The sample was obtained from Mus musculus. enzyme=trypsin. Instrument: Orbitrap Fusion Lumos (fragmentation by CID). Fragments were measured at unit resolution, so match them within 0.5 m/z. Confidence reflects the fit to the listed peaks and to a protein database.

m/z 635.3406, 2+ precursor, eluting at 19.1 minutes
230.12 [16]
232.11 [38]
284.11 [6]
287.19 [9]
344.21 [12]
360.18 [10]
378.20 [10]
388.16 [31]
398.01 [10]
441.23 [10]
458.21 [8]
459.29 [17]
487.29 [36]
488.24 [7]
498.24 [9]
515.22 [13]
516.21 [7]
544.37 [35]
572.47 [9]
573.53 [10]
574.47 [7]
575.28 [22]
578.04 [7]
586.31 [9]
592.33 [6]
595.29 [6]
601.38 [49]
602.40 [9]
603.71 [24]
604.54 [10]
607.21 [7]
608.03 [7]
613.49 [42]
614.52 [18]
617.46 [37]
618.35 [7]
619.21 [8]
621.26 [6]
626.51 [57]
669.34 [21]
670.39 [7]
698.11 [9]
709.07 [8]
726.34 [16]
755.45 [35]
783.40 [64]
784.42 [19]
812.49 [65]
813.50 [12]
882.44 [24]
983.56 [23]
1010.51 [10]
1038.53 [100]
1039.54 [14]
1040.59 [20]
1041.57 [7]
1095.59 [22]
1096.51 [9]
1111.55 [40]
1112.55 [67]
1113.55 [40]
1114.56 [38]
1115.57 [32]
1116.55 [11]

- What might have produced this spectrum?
  [TMT6plex]-GTVGGPGGPEGR [confident, 99%]

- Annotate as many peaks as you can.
  232.11 [y2 +GR], 458.21 [y4 +PE], 515.22 [y5 +G], 669.34 [y7 +PG], 726.34 [y8 +G], 783.40 [y9 +G], 882.44 [y10 +V], 983.56 [y11 +T], 287.19 [b1 +[TMT6plex]-G], 388.16 [b2 +T], 487.29 [b3 +V], 544.37 [b4 +G], 601.38 [b5 +G], 755.45 [b7 +PG], 812.49 [b8 +G], 1038.53 [b10 +PE], 1095.59 [b11 +G], 344.21 [y3-NH3], 441.23 [y4-NH3], 498.24 [y5-NH3], 360.18 [a2], 459.29 [a3], 626.51 [parent-H2O 2+], 488.24 [b3 13C], 602.40 [b5 13C], 784.42 [y9 13C], 813.50 [b8 13C], 1039.54 [b10 13C], 1096.51 [b11 13C]

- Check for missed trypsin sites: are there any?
  None were missed.

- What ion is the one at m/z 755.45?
  m/z: 755.45 | Ion: b7 | Description: the first 7 residues (GTVGGPG), charge 1+

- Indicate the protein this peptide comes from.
  Solute carrier family 12 member 9 (Slc12a9, Q99MR3), residues 847 to 858.

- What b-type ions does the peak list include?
  b1, b2, b3, b4, b5, b7, b8, b10 and b11.